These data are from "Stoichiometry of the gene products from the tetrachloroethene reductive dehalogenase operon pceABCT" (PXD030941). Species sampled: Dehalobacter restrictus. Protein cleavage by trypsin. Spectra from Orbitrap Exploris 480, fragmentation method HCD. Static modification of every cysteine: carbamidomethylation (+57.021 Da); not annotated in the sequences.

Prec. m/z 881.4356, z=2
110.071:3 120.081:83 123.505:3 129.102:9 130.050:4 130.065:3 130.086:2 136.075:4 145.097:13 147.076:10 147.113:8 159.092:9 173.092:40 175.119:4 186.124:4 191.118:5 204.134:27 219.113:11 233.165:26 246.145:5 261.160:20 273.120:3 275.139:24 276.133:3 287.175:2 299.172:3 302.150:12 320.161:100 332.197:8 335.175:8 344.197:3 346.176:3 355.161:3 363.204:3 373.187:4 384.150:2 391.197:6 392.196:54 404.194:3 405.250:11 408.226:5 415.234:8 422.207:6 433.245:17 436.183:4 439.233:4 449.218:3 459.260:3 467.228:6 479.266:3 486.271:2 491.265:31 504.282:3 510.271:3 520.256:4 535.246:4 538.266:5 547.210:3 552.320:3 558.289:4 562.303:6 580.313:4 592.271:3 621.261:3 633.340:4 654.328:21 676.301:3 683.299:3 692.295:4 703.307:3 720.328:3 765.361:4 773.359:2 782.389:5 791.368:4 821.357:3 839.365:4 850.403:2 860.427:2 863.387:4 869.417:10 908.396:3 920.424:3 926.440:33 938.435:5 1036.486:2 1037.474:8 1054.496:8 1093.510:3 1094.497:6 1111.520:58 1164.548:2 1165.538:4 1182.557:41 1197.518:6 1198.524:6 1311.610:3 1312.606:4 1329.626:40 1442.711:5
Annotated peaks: 147.113 is y1 +K, 204.134 is y2 +G, 335.175 is y3 +M, 392.196 is y4 +G, 491.265 is y5 +V, 654.328 is y6 +Y, 782.389 is y7 +Q, 869.417 is y8 +S, 926.440 is y9 +G, 1054.496 is y10 +Q, 1111.520 is y11 +G, 1182.557 is y12 +A, 1329.626 is y13 +F, 1442.711 is y14 +I, 173.092 is b2 +TA, 320.161 is b3 +F, 433.245 is b4 +I, 580.313 is b5 +F, 129.102 is y1-H2O, 130.086 is y1-NH3, 186.124 is y2-H2O, 765.361 is y7-NH3, 1036.486 is y10-H2O, 1037.474 is y10-NH3, 1093.510 is y11-H2O, 1094.497 is y11-NH3, 1164.548 is y12-H2O, 1165.538 is y12-NH3, 1311.610 is y13-H2O, 1312.606 is y13-NH3, 302.150 is b3-H2O, 415.234 is b4-H2O, 562.303 is b5-H2O, 633.340 is b6-H2O, 145.097 is a2, 405.250 is a4, 552.320 is a5, 191.118 is internal AF-CO, 219.113 is internal AF, 233.165 is internal FI-CO, 261.160 is internal FI, 273.120 is internal QGS, 276.133 is internal FAG, 332.197 is internal AFI, 391.197 is internal QYV, 404.194 is internal FAGQ, 408.226 is internal FIF, 436.183 is internal GSQY, 479.266 is internal AFIF, 120.081 is Imm-F, 136.075 is Imm-Y
Plausible peptides:
* TAFIFAGQGSQYVGMGK	0.99
PTMs: none
Chemical formula: C80H120N20O23S
Calculated mass: 1760.8556 Da
Precursor error: +0.6 ppm
Intensity explained: 80%
Bond coverage: 15 of 16
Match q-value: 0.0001
From protein: Malonyl CoA-acyl carrier protein transacylase (fabD, A0A857DMF9)
Residues: 5-21
Species: Dehalobacter restrictus
Stretches of unproven order: T1-A2